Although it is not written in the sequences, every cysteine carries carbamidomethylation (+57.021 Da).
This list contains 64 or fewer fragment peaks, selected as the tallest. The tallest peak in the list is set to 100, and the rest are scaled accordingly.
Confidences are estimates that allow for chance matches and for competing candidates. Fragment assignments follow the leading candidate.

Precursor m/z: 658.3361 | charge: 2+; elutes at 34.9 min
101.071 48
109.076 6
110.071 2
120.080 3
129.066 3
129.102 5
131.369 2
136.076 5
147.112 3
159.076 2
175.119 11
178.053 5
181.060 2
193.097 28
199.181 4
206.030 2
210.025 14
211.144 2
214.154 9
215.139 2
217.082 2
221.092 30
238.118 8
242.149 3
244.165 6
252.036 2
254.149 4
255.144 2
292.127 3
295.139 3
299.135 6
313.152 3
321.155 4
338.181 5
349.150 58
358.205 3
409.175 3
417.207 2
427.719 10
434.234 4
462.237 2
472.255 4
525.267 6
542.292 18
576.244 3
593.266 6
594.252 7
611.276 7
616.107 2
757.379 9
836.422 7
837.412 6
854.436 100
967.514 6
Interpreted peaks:
  101.071 Q immonium
  129.102 y1-H2O
  136.076 Y immonium
  147.112 y1
  159.076 internal-GT
  193.097 a2
  211.144 internal-IP
  214.154 internal-QI-CO
  221.092 b2
  242.149 internal-QI
  244.165 y2
  292.127 internal-YQ
  299.135 internal-PSN
  313.152 internal-PGGT
  321.155 a3
  349.150 b3
  358.205 y3
  427.719 y9++
  462.237 b4
  525.267 y5-NH3
  542.292 y5
  757.379 y8
  836.422 y9-H2O
  837.412 y9-NH3
  854.436 y9
  967.514 y10
Match: GYQIPGGTPSNPK - almost certain, 99%
Chemical formula: C58H90N16O19; Calculated mass: 1314.6568 Da; Bond coverage: 8 of 12; Measured neutral mass: 1314.658 Da

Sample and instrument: For digestion, trypsin was used.